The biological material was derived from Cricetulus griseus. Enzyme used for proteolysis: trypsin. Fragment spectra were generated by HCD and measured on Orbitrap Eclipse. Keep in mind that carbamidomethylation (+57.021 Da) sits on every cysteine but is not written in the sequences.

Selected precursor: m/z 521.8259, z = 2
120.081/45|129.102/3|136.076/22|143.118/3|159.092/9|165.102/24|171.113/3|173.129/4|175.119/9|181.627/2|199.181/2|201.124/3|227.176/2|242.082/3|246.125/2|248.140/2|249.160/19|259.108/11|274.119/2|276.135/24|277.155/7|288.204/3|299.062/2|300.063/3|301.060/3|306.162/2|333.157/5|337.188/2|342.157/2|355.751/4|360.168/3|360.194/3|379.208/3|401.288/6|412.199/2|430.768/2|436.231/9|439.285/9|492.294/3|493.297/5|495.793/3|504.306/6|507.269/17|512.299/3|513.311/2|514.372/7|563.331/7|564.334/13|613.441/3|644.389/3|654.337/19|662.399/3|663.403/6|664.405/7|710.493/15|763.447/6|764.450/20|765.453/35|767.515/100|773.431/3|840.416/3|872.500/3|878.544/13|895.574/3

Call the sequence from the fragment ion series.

Precursor neutral mass is 1041.637 Da (m/z 521.8259, charge state 2+).

With water plus a proton (19.018) as the starting point, the y ladder from the C-terminus reads:
y1 175.119: +156.101 = R
y2 288.204: +113.085 = L/I
y3 401.288: +113.084 = L/I
y4 514.372: +113.084 = L/I
y5 613.441: +99.069 = V
y6 710.493: +97.052 = P
y7 767.515: +57.022 = G
y8 895.574: +128.059 = Q
Final y -> MH+: 147.07 = F

b ions, from the N-terminus, starting at a proton (1.007):
b2 276.135: +275.128 = a mass that would fit F + Q, or K + M(+15.99)
b3 333.157: +57.022 = G

matched_peptide = FQGPVLLIR; calculated_mass = 1041.634 Da. The ladders do not distinguish L from I.

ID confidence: secure
Ions assigned:
- 767.515: y7
- 120.081: F immonium
- 276.135: b2
- 710.493: y6
- 878.544: y8-17
- 259.108: b2-17
- 175.119: y1
- 514.372: y4
- 401.288: y3
- 333.157: b3
- 355.751: y6^2
- 288.204: y2
- 895.574: y8
- 613.441: y5
- 199.181: int LL-28
- 513.311: precursor-17^2
- 248.140: a2
- 227.176: int LL
- 412.199: b4-18
Another precursor seems to contribute: YLTVAAVFR (2+, m/z 520.30): b2 277.155, y4 492.294, y5 563.331, y6 662.399, y7 763.447